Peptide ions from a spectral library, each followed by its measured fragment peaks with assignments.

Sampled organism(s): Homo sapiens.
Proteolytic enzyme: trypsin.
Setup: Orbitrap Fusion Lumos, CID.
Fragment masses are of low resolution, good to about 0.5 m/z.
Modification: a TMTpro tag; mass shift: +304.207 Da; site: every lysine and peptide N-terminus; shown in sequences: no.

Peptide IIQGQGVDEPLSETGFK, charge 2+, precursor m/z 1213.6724
```
418.37  190 b1;
451.35  287 y1;
531.44  168 b2;
655.46  173 y3;
659.41  194 b3;
677.49  580;
678.44  212;
756.43  175 y4;
844.53  151 b5;
901.46  142 b6;
972.59  218 y6;
973.63  193;
1000.67  200 b7;
1001.61  145 b7 isotope;
1062.19  151;
1092.08  257;
1098.71  161 b8-NH3;
1107.61  145;
1115.68  563 b8;
1116.69  538;
1132.96  483;
1133.78  166;
1142.96  151;
1152.82  211;
1153.47  540;
1161.06  148;
1163.89  184;
1164.96  222;
1165.90  254;
1173.60  206;
1174.47  150;
1181.31  140;
1181.98  386;
1182.67  999 y8;
1183.70  726 y8 isotope;
1184.70  177;
1187.00  494;
1187.59  354;
1189.61  126;
1192.25  141;
1193.42  148;
1194.20  179;
1196.47  616;
1198.34  171;
1244.64  331 b9;
1245.66  411;
1246.42  126;
1294.64  219 y9-NH3;
1311.72  384 y9;
1312.71  456;
1313.71  134;
1426.70  186 y10;
1427.73  281;
1455.81  283;
1465.44  135;
1526.85  145;
1583.81  248;
1671.82  152;
1749.80  235;
1750.75  408;
1751.78  238;
1768.93  286;
1879.94  155;
1976.96  174
```
P(correct): 0.99

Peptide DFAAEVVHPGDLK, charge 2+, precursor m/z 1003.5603
```
420.29  128 b1;
451.36  156 y1;
564.45  284 y2;
565.43  62 y2 isotope;
638.38  81 b3;
709.51  73 b4;
736.49  106 y4;
793.82  84;
794.63  70;
833.62  999 y5;
834.52  175 y5 isotope;
838.45  229 b5;
887.82  59;
889.09  77;
894.63  86;
895.63  69;
916.96  119;
937.59  350 b6;
938.58  80 b6 isotope;
939.61  86;
952.56  113 y6-H2O;
953.68  119;
963.64  79;
970.58  326 y6;
971.68  324;
972.83  68;
975.54  57;
976.73  98;
981.91  117;
982.63  65;
983.67  58;
985.69  249;
986.71  161;
987.68  84;
991.50  62;
994.78  153 p-H2O^2;
1036.58  550 b7;
1037.56  149 b7 isotope;
1069.60  144 y7;
1070.66  75 y7 isotope;
1111.57  66;
1112.59  96;
1145.59  121;
1168.74  117 y8;
1173.65  592 b8;
1174.63  179 b8 isotope;
1297.74  62 y9;
1341.67  83;
1442.74  249 b11;
1443.72  105 b11 isotope;
1454.72  63;
1555.84  141 b12;
1556.76  65 b12 isotope;
1586.85  154 y12;
1587.88  69 y12 isotope;
1588.81  73;
1845.03  103;
1846.02  183;
1846.99  117;
1847.86  71;
1848.99  125;
1850.06  138;
1851.03  198;
1851.98  193
```
P(correct): 0.99